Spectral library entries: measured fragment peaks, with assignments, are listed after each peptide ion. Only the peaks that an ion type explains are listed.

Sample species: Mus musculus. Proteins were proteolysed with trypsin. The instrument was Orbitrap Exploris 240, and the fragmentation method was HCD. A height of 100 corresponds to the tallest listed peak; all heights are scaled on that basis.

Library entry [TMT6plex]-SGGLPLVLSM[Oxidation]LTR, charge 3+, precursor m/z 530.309
ion 112.085: 2 R-17 immonium
ion 158.090: 2 y1-17
ion 175.116: 7 y1
ion 183.146: 8 internal LP-28
ion 185.162: 2 internal LV-28
ion 211.141: 6 internal LP
ion 213.157: 1 internal LV
ion 230.167: 4 tag ion
ion 259.136: 5 y2-17
ion 276.162: 5 y2
ion 372.217: 2 y3-17
ion 389.245: 6 y3
ion 403.244: 3 a3
ion 431.238: 25 b3
ion 472.280: 4 y4-64
ion 516.327: 30 a4
ion 536.276: 3 y4
ion 544.320: 100 b4
ion 559.310: 32 y5-64
ion 623.308: 17 y5
ion 641.372: 9 b5
ion 672.393: 41 y6-64
ion 726.458: 14 a6
ion 736.388: 11 y6
ion 754.453: 35 b6
ion 771.459: 20 y7-64
ion 825.525: 2 a7
ion 835.456: 5 y7
ion 853.520: 4 b7
ion 884.541: 7 y8-64
ion 948.539: 2 y8
Confidence: 99%